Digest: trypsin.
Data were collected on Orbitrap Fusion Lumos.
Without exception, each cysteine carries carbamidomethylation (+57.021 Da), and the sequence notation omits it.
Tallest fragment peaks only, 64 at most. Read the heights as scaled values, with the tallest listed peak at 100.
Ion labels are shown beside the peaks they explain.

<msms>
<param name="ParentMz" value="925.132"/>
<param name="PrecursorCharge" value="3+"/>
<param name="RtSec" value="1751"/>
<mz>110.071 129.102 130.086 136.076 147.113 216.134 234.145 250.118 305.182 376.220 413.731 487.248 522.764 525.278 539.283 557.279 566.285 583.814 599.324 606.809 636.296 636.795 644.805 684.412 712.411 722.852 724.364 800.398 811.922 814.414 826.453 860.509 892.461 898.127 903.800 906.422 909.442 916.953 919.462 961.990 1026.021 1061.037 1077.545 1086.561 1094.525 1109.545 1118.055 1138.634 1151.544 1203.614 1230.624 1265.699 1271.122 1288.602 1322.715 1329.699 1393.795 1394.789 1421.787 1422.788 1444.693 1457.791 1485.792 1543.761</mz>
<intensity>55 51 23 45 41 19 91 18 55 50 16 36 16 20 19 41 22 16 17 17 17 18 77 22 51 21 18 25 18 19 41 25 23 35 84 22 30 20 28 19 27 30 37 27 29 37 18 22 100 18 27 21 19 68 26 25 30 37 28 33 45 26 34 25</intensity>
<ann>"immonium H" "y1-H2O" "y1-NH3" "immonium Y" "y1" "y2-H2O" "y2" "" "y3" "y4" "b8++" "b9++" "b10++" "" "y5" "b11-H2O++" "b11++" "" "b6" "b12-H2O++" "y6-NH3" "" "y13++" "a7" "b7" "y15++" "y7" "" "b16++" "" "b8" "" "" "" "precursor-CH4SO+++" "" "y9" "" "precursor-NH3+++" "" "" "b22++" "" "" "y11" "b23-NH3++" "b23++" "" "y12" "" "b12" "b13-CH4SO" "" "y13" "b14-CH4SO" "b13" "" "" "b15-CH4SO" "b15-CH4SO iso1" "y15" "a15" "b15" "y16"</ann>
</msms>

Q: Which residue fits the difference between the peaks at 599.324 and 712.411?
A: The observed gap, 113.087, agrees with the residue mass of leucine or isoleucine (L/I), 113.084.

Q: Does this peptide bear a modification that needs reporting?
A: Yes, specifically oxidation on M9.

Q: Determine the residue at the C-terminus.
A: Lysine (K).

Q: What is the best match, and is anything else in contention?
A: QRGGSIINM[+15.9949]ASVVGVHGNAGQANYAASK
ID confidence: 99%

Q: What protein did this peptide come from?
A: 3-oxoacyl-[acyl-carrier-protein] reductase (fabG, A0A0H5BA35), residues 133 to 160.

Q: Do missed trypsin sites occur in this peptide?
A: The count is 1, after R2.

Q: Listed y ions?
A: y1, y2, y3, y4, y5, y7, y9, y11, y12, y13, y15 and y16.